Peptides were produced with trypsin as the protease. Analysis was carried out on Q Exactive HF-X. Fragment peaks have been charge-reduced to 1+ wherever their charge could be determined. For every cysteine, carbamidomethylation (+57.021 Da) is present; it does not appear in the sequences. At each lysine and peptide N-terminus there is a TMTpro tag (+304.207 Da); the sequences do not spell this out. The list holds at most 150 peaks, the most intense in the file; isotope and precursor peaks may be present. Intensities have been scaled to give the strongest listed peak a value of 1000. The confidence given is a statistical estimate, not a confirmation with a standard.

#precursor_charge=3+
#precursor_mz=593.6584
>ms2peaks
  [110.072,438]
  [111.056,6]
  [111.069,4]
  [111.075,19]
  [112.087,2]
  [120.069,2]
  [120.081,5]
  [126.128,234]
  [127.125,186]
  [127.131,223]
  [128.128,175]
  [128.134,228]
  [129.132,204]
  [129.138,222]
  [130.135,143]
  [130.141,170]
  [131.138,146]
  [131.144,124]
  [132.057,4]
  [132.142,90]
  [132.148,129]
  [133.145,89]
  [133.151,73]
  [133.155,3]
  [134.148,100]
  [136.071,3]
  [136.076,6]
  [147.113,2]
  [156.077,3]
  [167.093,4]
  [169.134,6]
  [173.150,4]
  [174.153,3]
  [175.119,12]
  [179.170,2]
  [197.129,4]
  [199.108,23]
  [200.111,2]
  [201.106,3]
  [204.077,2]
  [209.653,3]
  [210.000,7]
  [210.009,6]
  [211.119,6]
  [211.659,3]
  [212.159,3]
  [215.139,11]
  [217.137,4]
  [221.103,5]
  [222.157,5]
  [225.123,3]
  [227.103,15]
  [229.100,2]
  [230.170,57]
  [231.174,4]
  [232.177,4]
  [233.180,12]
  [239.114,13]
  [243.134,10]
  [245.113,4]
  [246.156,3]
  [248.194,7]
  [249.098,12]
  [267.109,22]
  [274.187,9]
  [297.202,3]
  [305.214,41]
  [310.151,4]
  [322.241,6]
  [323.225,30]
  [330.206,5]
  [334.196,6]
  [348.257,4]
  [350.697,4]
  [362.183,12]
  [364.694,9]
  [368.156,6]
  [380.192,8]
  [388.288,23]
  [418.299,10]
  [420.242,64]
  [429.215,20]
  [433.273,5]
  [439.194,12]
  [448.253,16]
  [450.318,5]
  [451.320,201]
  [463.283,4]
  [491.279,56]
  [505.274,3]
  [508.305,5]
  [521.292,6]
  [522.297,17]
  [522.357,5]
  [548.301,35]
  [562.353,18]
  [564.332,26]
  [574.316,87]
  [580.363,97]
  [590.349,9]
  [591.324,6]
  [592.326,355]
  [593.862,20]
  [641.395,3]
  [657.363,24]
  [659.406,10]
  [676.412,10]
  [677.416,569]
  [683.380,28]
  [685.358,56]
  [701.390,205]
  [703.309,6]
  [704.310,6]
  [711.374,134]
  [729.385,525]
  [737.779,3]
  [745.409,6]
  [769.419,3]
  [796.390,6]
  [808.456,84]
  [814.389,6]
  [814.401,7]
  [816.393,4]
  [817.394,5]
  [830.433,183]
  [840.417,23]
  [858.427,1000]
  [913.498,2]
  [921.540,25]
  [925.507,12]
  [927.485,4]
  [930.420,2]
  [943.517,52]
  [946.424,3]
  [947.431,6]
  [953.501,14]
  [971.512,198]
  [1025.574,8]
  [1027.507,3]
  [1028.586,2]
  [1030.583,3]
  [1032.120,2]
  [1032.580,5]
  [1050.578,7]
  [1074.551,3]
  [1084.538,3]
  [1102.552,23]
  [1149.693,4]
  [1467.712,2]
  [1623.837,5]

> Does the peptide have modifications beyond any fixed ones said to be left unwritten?
No.

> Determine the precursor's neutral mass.
Applying (m/z − 1.00728) × 3 yields 1777.953 Da.

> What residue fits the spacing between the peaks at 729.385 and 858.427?
With a residue mass of 129.043, glutamate (E) matches the gap of 129.042.

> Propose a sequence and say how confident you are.
DATHELMPEK
Reliability: 99%

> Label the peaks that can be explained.
110.072 [immonium H]; 111.075 [immonium H isotope]; 126.128 [reporter]; 127.125 [reporter]; 127.131 [reporter]; 128.128 [reporter]; 128.134 [reporter]; 129.132 [reporter]; 129.138 [reporter]; 130.135 [reporter]; 130.141 [reporter]; 131.138 [reporter]; 131.144 [reporter]; 132.142 [reporter]; 132.148 [reporter]; 133.145 [reporter]; 133.151 [reporter]; 133.155 [reporter]; 134.148 [reporter]; 199.108 [internal PE-CO]; 200.111 [internal PE-CO isotope]; 201.106 [internal MP-CO]; 211.119 [internal TH-CO]; 215.139 [internal EL-CO]; 221.103 [internal TH-H2O]; 225.123 [internal EL-H2O]; 227.103 [internal PE]; 229.100 [internal MP]; 239.114 [internal TH]; 243.134 [internal EL]; 249.098 [internal HE-H2O]; 267.109 [internal HE]; 305.214 [whole tag]; 310.151 [internal ATH]; 330.206 [y3-H2O++]; 362.183 [internal HEL-H2O]; 368.156 [internal THE]; 380.192 [internal HEL]; 420.242 [b1]; 439.194 [internal ATHE]; 451.320 [y1]; 463.283 [a2]; 491.279 [b2]; 562.353 [y2-H2O]; 564.332 [a3]; 574.316 [b3-H2O]; 580.363 [y2]; 659.406 [y3-H2O]; 677.416 [y3]; 701.390 [a4]; 711.374 [b4-H2O]; 729.385 [b4]; 808.456 [y4]; 830.433 [a5]; 840.417 [b5-H2O]; 858.427 [b5]; 921.540 [y5]; 943.517 [a6]; 953.501 [b6-H2O]; 971.512 [b6]; 1032.580 [y6-H2O]; 1050.578 [y6]; 1074.551 [a7]; 1084.538 [b7-H2O]; 1102.552 [b7]

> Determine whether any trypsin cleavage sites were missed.
Zero missed sites.